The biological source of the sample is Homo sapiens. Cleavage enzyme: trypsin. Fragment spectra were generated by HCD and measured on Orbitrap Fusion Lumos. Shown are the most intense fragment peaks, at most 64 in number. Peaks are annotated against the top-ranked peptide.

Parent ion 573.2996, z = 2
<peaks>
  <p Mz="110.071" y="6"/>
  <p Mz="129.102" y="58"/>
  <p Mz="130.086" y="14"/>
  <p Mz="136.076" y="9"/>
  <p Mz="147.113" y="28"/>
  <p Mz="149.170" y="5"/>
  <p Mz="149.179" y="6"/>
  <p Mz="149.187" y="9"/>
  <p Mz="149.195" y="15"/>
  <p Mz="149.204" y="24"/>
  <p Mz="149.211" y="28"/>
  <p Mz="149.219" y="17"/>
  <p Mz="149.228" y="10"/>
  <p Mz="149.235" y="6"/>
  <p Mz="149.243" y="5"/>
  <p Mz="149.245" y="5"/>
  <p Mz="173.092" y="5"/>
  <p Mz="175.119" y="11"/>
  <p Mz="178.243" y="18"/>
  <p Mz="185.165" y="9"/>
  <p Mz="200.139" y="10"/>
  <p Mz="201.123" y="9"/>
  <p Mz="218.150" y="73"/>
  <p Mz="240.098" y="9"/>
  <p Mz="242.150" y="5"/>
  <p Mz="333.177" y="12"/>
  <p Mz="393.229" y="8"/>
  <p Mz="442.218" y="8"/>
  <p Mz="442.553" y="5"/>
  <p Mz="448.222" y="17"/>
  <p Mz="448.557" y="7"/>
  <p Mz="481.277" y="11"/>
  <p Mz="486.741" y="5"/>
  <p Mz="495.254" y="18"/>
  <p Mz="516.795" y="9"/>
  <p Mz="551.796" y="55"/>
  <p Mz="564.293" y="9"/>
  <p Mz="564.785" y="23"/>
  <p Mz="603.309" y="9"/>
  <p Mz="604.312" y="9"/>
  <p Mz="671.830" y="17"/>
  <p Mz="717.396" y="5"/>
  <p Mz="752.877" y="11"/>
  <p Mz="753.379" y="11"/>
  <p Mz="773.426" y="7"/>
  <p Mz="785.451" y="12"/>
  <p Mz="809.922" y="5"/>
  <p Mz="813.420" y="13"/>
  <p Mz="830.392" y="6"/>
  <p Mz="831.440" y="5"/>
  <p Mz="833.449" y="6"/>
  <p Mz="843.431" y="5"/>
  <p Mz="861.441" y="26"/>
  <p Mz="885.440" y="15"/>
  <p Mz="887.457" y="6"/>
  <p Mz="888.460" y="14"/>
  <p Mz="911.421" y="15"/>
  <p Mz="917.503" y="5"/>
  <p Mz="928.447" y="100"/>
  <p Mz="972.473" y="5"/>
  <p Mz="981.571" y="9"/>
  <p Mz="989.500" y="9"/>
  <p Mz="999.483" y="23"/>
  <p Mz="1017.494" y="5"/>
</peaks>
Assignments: y1 at 147.11, y2 at 218.15, y3 at 333.18, y8 at 861.44, y9 at 989.50, y9²⁺ at 495.25, b7 at 813.42, b8 at 928.45, b9 at 999.48, y1-NH3 at 130.09, y2-H2O at 200.14, y2-NH3 at 201.12, y8-H2O at 843.43, y9-NH3 at 972.47, y9-NH3²⁺ at 486.74, b8-NH3 at 911.42, a1 at 129.10, precursor-H2O²⁺ at 564.29, precursor-NH3²⁺ at 564.79
Best match: [Carbamyl]-LQGTRVDDAK
Estimated confidence: strong
Chemical formula: C46H80N16O18 | Theoretical neutral mass: 1144.5837 Da | Mass error: +0.9 ppm | Matched intensity: 49% | Bonds covered: 5 of 9 | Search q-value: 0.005 | Precursor neutral mass: 1144.585 Da | Order taken from the database: G3-D7